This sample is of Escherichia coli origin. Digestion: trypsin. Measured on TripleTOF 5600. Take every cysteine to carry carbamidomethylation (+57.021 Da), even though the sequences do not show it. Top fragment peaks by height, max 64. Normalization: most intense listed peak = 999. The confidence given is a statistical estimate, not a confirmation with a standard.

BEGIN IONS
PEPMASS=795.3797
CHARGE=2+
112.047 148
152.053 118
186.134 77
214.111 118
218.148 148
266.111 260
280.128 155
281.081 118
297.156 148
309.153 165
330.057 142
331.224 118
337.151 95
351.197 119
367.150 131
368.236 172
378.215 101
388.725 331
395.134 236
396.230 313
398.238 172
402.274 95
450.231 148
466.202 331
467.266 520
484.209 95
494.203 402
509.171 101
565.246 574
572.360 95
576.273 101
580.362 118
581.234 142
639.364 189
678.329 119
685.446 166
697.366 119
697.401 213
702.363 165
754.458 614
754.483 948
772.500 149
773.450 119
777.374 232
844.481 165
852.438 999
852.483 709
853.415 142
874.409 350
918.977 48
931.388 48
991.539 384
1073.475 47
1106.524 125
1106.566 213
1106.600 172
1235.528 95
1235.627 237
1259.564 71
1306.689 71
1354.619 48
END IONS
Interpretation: EGPAEDFANQEAIAK
Confidence in the match: 90%
PTMs: none; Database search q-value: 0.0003; Organism: Escherichia coli; Order not shown by the fragments: E1-G2, P3-A4, F7-N9, Q10-E11, A12-I13, A14-K15
Matched peaks: 218.148 y2; 402.274 y4; 991.539 y9; 1106.566 y10; 1235.627 y11; 702.363 y13++; 484.209 b5; 931.388 b9; 378.215 y7-H2O++; 266.111 b3-H2O; 337.151 b4-H2O; 466.202 b5-H2O; 581.234 b6-H2O; 1354.619 b13-H2O